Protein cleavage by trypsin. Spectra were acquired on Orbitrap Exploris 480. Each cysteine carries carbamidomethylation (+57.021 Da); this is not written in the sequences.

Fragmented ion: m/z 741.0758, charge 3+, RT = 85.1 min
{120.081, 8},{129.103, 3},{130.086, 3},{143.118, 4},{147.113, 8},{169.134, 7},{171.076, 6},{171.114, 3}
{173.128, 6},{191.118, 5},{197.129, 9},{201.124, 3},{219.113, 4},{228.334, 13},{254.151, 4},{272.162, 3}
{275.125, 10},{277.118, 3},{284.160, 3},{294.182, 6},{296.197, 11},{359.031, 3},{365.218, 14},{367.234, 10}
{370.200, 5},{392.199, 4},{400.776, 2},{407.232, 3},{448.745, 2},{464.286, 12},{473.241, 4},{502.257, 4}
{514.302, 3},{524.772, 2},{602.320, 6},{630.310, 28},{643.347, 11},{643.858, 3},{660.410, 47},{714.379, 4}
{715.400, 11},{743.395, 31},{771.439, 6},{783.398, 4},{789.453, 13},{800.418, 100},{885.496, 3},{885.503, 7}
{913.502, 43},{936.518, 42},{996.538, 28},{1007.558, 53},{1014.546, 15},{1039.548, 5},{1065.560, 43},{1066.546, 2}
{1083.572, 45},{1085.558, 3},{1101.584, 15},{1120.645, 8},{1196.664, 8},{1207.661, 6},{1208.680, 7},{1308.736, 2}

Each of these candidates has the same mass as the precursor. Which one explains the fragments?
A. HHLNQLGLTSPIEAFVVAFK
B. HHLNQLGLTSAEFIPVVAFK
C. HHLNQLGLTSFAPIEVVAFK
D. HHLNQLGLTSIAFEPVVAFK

Option D. Matching the b and y ions to the spectrum gives 15 for A, 16 for B, 15 for C and 20 for D.

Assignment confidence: 99%
Labelled peaks:
- 120.081: immonium F
- 129.103: y1-H2O
- 130.086: y1-NH3
- 143.118: int LG-CO
- 147.113: y1
- 169.134: int PV-CO
- 171.114: int LG
- 173.128: int SI-CO
- 191.118: int AF-CO
- 197.129: int PV
- 201.124: int SI
- 219.113: int AF
- 254.151: int GLT-H2O
- 272.162: int GLT
- 275.125: b2
- 277.118: int FE
- 294.182: y2
- 296.197: int PVV
- 365.218: y3
- 367.234: int PVVA
- 370.200: b3-H2O
- 392.199: b7-NH3 2+
- 448.745: b8-NH3 2+
- 464.286: y4
- 473.241: int FEPV
- 502.257: b4
- 514.302: int PVVAF
- 602.320: a5
- 630.310: b5
- 643.347: b12 2+
- 660.410: y6
- 715.400: a6
- 743.395: b6
- 771.439: y7-H2O
- 783.398: b7-NH3
- 789.453: y7
- 800.418: b7
- 885.503: a8
- 913.502: b8
- 936.518: y8
- 996.538: b9-H2O
- 1007.558: y9
- 1014.546: b9
- 1083.572: b10-H2O
- 1101.584: b10
- 1120.645: y10
- 1196.664: b11-H2O
- 1207.661: y11
- 1308.736: y12